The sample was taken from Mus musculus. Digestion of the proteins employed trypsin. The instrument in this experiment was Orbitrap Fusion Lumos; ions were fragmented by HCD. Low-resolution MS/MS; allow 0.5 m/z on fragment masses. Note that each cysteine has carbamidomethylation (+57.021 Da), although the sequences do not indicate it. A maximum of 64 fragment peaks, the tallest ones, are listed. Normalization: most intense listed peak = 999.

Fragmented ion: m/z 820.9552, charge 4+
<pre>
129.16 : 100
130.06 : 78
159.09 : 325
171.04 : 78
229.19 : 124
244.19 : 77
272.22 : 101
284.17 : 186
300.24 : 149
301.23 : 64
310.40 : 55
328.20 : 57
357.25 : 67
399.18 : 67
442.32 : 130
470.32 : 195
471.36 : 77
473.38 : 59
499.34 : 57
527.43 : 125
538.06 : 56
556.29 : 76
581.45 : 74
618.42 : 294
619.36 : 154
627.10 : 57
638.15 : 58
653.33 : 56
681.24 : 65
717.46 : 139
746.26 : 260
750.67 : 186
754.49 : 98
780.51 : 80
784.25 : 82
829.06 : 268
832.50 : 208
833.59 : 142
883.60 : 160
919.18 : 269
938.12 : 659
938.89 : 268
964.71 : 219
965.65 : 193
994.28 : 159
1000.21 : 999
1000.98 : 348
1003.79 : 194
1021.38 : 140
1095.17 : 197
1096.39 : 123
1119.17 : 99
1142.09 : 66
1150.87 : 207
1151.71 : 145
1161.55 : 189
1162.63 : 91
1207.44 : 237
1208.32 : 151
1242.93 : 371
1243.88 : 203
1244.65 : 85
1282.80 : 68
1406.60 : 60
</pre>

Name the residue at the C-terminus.
The residue is lysine (K).

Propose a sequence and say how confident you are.
LGIWGGNVALDNLQIKENALSELDVPFKVK
Posterior probability: 0.99

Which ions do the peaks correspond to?
129.16 is y1-H2O+, 159.09 is imm(W), 171.04 is b2+, 229.19 is y2-NH3+, 284.17 is b3+, 357.25 is y3-NH3+, 399.18 is b8++, 442.32 is a4+, 470.32 is b4+, 471.36 is b4+ isotope, 473.38 is y8++, 499.34 is a5+, 527.43 is b5+, 538.06 is y9++, 556.29 is a6+, 581.45 is y10++, 618.42 is y5+, 619.36 is y5+ isotope, 638.15 is y11++, 681.24 is b7-NH3+, 717.46 is y6+, 780.51 is b8-NH3+, 829.06 is y22+++, 832.50 is y7+, 833.59 is y7+ isotope, 919.18 is y25+++, 938.12 is y26+++, 1000.21 is y27+++, 1095.17 is b21-H2O++, 1150.87 is y20++, 1161.55 is y10+, 1162.63 is y10+ isotope, 1207.44 is y21++, 1242.93 is y22++, 1282.80 is b24++, 1406.60 is y26++

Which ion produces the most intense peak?
Assignment for m/z 1000.21: y27+++, i.e. the last 27 residues (WGGNVALDNLQIKENALSELDVPFKVK), charge 3+.